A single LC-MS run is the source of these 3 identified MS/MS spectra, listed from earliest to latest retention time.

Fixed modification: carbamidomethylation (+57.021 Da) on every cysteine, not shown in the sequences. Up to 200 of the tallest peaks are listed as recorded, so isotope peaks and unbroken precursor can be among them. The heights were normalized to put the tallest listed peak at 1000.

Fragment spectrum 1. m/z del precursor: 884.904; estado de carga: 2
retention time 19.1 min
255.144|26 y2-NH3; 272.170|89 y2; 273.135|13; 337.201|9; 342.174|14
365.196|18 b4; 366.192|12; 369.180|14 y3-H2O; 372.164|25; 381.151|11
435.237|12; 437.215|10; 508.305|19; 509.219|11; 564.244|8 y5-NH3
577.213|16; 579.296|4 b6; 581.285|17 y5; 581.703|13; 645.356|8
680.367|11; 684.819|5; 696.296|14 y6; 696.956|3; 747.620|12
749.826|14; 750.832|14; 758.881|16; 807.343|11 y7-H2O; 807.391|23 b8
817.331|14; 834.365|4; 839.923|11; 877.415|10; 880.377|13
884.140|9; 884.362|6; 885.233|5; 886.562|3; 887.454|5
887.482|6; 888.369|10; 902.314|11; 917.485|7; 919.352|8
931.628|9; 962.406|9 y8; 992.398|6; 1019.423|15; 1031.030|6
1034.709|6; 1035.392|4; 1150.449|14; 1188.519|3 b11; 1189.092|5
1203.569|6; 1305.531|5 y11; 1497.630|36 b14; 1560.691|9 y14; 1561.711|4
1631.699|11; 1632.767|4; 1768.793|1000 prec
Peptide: HAGVVDLDHEDGHDPR 0.90
Theoretical neutral mass: 1767.7925 Da
Species: Caulobacter vibrioides
Order not shown by the fragments: H1-A2, G3-V4, L7-D8, H9-E10, G12-D14, P15-R16

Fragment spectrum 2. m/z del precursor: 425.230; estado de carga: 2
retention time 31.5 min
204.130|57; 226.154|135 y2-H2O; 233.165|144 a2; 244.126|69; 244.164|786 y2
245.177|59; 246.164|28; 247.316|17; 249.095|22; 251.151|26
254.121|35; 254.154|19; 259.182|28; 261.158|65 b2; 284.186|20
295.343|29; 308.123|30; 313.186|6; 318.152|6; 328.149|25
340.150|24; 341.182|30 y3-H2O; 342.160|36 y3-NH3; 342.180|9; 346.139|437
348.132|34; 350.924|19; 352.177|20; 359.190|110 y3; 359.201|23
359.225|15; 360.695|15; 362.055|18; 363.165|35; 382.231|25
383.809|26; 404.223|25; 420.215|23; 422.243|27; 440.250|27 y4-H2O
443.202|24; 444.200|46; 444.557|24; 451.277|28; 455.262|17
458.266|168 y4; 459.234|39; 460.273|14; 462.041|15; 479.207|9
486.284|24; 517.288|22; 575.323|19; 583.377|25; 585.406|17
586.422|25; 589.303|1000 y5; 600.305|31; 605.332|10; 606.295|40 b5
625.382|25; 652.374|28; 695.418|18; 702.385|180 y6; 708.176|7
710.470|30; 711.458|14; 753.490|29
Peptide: FIMVDPK 0.99
Theoretical neutral mass: 848.4466 Da
Species: Caulobacter vibrioides
Order not shown by the fragments: P6-K7

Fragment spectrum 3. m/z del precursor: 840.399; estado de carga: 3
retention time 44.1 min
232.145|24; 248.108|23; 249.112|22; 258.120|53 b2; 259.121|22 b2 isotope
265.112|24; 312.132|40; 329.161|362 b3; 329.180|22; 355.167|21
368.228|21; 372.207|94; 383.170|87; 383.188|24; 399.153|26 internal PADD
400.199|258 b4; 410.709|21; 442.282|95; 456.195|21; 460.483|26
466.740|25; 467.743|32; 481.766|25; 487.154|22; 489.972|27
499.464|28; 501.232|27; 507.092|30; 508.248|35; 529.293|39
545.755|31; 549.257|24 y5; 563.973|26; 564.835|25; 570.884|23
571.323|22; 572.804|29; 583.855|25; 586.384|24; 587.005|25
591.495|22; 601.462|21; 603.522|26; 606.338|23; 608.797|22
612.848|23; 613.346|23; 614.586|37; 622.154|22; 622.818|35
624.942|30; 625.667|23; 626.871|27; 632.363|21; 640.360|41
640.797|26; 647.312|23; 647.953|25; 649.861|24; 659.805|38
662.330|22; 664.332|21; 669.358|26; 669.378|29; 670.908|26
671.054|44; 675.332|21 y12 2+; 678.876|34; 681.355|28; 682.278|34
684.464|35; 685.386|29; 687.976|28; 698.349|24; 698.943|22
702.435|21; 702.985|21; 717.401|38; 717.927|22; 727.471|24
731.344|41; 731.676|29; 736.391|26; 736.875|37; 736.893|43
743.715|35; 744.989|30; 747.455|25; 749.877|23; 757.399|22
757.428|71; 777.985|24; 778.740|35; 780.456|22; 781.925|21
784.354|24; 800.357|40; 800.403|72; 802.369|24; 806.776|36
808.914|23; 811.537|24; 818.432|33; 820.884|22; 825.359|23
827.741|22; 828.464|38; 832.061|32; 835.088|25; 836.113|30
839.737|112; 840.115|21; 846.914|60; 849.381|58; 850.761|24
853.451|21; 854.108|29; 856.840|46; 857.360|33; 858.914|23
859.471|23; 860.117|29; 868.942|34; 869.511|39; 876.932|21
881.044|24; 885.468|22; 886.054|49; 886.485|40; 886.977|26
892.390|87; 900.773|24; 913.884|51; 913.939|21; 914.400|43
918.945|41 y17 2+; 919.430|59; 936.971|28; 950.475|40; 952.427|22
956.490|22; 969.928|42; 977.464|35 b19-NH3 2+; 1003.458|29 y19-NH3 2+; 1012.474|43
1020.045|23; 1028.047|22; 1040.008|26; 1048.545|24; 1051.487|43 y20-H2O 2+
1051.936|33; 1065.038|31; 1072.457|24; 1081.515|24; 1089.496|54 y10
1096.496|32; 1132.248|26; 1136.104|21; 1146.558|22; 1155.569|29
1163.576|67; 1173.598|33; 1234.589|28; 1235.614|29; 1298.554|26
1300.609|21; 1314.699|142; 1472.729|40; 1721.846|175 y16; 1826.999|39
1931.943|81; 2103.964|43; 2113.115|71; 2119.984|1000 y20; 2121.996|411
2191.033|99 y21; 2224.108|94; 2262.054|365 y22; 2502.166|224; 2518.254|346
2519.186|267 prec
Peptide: WAAAPADDPAFGLFHFANAGETSR 0.90
Theoretical neutral mass: 2518.1666 Da
Species: Caulobacter vibrioides
Order not shown by the fragments: W1-A2, P5-D7, P9-G12, L13-F14, H15-A19, G20-R24

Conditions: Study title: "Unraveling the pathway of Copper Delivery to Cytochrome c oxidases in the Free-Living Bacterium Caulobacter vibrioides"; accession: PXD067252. Species: Caulobacter vibrioides NA1000. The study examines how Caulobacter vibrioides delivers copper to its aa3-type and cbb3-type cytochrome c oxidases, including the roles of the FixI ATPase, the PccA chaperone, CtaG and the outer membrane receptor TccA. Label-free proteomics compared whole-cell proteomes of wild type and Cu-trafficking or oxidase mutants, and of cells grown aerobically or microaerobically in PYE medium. Washed cell pellets lysed by pressure disruption with 0.01% SDS; FASP with DTT/iodoacetamide and overnight trypsin digestion; nanoElute C18 25 cm nano-LC coupled to timsTOF Pro, DDA-PASEF, Mascot search. Sample conditions: strain: NA1000; material: whole cells. Proteins were subjected to digestion with trypsin. Instrument used: timsTOF Pro.